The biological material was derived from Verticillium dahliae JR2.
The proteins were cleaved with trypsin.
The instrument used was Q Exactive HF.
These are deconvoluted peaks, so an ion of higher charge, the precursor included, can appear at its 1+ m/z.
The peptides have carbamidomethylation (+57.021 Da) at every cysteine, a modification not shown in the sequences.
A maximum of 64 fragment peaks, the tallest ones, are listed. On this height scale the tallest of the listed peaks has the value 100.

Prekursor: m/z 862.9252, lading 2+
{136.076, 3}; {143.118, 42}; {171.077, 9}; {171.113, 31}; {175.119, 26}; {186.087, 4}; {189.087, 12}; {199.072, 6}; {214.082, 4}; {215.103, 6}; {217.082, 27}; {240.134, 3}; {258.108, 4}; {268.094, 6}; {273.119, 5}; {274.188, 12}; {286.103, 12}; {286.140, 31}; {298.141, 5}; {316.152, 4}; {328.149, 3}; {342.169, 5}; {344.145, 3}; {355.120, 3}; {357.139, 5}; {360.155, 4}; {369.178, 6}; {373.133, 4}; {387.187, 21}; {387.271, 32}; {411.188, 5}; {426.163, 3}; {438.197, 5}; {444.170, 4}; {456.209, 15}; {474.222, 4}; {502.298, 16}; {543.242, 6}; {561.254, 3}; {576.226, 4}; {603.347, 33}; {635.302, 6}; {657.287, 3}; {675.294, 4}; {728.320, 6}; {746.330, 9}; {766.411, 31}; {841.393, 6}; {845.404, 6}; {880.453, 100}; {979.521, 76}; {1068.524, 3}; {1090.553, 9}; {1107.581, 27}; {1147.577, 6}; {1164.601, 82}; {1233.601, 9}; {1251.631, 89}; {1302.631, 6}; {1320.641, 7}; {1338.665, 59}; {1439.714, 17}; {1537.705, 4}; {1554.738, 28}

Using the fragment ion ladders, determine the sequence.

Precursor (2+) at m/z 862.9252: neutral mass 1723.836 Da.

y series | from C-terminus | start H2O + H+ (19.018):
y1 175.119: +156.101 = R
y2 274.188: +99.069 = V
y3 387.271: +113.083 = L/I
y4 502.298: +115.027 = D
y5 603.347: +101.049 = T
y6 766.411: +163.064 = Y
y7 880.453: +114.042 = N
y8 979.521: +99.068 = V
y9 1107.581: +128.060 = Q
y10 1164.601: +57.020 = G
y11 1251.631: +87.030 = S
y12 1338.665: +87.034 = S
y13 1439.714: +101.049 = T
y14 1554.738: +115.024 = D
Remaining mass between the last y ion and MH+: 170.11 = maybe A + V, or G + L/I; order not shown

Beginning at a proton (1.007), read the b ions from the N-terminus:
b2 171.113: +170.106 = maybe A + V, or G + L/I; order not shown
b3 286.140: +115.027 = D
b4 387.187: +101.047 = T
b5 474.222: +87.035 = S
b6 561.254: +87.032 = S
b8 746.330: +185.076 = maybe A + N, or G + Q; order not shown
b9 845.404: +99.074 = V

What the steps support is <170.106>DTSSGQVNYTDLVR; they leave the rest open. Read L as L or I.

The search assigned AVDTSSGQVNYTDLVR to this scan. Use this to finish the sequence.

AV accounts for the 170.106 gap (calc. 170.106).
The peptide's calculated mass is 1723.838 Da.

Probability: 0.99
Interpreted peaks: 880.453 [y7] | 1251.631 [y11] | 1164.601 [y10] | 979.521 [y8] | 1338.665 [y12] | 143.118 [a2] | 603.347 [y5] | 387.271 [y3] | 766.411 [y6] | 171.113 [b2] | 286.140 [b3] | 1554.738 [y14] | 217.082 [internal DT] | 1107.581 [y9] | 175.119 [y1] | 387.187 [b4] | 1439.714 [y13] | 502.298 [y4] | 456.209 [b5-H2O] | 274.188 [y2] | 189.087 [internal TS] | 1090.553 [y9-NH3] | 746.330 [b8] | 171.077 [internal TS-H2O] | 369.178 [b4-H2O] | 543.242 [b6-H2O] | 845.404 [b9] | 728.320 [b8-H2O] | 1147.577 [y10-NH3] | 215.103 [internal VD] | 199.072 [internal DT-H2O] | 273.119 [internal SGQ] | 298.141 [internal VDT-H2O] | 360.155 [internal SSGQ] | 316.152 [internal VDT] | 1537.705 [y14-NH3] | 474.222 [b5] | 186.087 [internal GQ] | 561.254 [b6] | 136.076 [immonium Y]